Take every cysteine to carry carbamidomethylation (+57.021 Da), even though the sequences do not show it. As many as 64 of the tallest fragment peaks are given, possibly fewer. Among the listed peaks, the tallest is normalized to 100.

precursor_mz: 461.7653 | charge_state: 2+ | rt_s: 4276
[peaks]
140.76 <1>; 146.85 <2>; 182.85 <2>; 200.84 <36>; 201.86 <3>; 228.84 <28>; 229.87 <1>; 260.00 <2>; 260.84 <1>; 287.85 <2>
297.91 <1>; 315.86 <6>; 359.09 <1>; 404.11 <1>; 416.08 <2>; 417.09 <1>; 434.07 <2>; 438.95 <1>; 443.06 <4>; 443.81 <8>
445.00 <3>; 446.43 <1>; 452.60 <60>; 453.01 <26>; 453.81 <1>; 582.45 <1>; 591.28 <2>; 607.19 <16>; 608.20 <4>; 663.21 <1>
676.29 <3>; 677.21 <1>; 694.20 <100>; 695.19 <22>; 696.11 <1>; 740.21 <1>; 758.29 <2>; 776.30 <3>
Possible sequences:
#1 DLSFTVLK, probability 50%
#2 DISFTVLK, probability 50%
Marked peaks (best match): 146.85: y1, 200.84: a2, 228.84: b2, 260.00: y2, 315.86: b3, 443.06: y4-NH3, 452.60: precursor-H2O++, 607.19: y5, 608.20: y5 13C, 676.29: y6-H2O, 694.20: y6, 695.19: y6 13C, 758.29: b7-H2O, 776.30: b7

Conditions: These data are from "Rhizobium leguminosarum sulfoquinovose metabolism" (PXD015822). Biological source: Rhizobium cf. leguminosarum. The sample: material: whole cell lysate; treatment: sulfoquinovose. The digestion used trypsin. Instrument and fragmentation method: LTQ Orbitrap Elite, CID. Fragment tolerance: 0.5 m/z.